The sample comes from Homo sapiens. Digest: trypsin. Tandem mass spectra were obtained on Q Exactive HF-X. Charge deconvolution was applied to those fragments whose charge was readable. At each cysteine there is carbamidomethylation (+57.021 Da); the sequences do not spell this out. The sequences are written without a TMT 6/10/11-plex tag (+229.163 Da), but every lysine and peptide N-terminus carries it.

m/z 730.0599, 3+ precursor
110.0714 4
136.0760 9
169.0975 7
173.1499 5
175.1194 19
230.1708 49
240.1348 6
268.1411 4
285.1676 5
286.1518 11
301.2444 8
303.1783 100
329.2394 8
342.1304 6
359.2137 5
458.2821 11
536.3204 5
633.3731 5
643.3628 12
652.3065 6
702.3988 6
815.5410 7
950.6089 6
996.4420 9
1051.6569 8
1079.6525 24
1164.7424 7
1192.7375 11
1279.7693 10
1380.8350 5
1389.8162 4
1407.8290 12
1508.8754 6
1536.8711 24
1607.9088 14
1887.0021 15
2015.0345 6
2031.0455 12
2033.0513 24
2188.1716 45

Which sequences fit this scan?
{"VEKYTISQEAYDQR": 0.99}

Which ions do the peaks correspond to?
175.1194 -> y1+ +R, 303.1783 -> y2+ +Q, 652.3065 -> y5+ +AYD, 996.4420 -> y8+ +SQE, 329.2394 -> b1+ +V, 458.2821 -> b2+ +E, 815.5410 -> b3+ +K, 1079.6525 -> b5+ +YT, 1192.7375 -> b6+ +I, 1279.7693 -> b7+ +S, 1407.8290 -> b8+ +Q, 1536.8711 -> b9+ +E, 1607.9088 -> b10+ +A, 285.1676 -> y2-H2O+, 286.1518 -> y2-NH3+, 1389.8162 -> b8-H2O+, 301.2444 -> a1+, 1051.6569 -> a5+, 1164.7424 -> a6+, 1508.8754 -> a9+, 2188.1716 -> parent+, 136.0760 -> imm. Y, 230.1708 -> tag ion